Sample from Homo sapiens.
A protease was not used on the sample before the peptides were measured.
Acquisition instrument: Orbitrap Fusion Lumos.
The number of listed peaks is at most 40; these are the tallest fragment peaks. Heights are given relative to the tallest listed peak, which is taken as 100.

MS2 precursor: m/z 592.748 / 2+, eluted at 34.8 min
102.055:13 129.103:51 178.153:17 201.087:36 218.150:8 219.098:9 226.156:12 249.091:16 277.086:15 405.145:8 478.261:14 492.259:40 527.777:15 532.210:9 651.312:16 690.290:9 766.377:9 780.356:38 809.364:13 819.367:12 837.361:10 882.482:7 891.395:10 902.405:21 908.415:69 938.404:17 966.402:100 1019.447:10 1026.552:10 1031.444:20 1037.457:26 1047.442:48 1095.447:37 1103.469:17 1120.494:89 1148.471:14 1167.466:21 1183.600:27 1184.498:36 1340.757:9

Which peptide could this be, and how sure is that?
- M(ox)EQERFEEA	99%

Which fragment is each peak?
966.402 (b7) | 908.415 (y7) | 780.356 (y6) | 1095.447 (b8) | 201.087 (y2-18) | 1184.498 (precursor) | 1037.457 (y8) | 902.405 (b7-64) | 1031.444 (b8-64) | 938.404 (a7) | 249.091 (a2) | 651.312 (y5) | 277.086 (b2) | 809.364 (a6) | 102.055 (immonium E) | 1019.447 (y8-18) | 837.361 (b6) | 891.395 (y7-17) | 690.290 (b5) | 219.098 (y2) | 405.145 (b3)

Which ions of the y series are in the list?
y2, y5, y6, y7 and y8.

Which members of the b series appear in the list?
b2, b3, b5, b6, b7 and b8.

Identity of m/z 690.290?
At m/z 690.290 the ion is b5, which denotes the first 5 residues (MEQER), charge 1+.